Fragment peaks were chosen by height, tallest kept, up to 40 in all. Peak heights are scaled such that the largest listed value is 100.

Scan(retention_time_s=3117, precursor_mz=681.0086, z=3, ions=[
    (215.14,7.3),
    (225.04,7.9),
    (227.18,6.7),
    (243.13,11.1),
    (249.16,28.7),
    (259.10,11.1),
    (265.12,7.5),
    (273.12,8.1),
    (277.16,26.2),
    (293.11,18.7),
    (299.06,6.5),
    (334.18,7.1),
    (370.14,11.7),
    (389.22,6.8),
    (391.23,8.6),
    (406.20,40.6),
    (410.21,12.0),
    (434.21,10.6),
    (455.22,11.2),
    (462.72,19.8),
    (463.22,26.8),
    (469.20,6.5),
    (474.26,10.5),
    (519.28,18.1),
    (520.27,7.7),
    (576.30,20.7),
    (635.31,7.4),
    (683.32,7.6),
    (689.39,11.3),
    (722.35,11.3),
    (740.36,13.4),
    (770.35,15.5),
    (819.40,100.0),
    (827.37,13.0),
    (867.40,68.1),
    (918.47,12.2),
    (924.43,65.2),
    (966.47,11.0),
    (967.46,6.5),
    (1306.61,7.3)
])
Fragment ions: 259.10 -> int(SNG), 273.12 -> y2-17, 334.18 -> b2, 389.22 -> y3, 406.20 -> int(YEL), 434.21 -> y7^2+, 463.22 -> b3, 519.28 -> int(YELL), 576.30 -> b4, 683.32 -> y5, 689.39 -> b5, 770.35 -> y6, 867.40 -> y7, 966.47 -> y8
Peptide: (+57.02)-IYELLSNGQVPSYMVDR
Match confidence: 50%
Could also be: IYE(+57.02)LLSNGQVPSYMVDR [20%]
Neutral mass: 2040.004 Da

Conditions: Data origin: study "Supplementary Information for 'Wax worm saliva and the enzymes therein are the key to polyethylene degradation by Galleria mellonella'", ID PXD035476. The material is from Galleria mellonella. Experimental condition: material: saliva; time: larva; medium: beeswax. Cleavage enzyme: trypsin. Acquisition instrument: Q Exactive HF.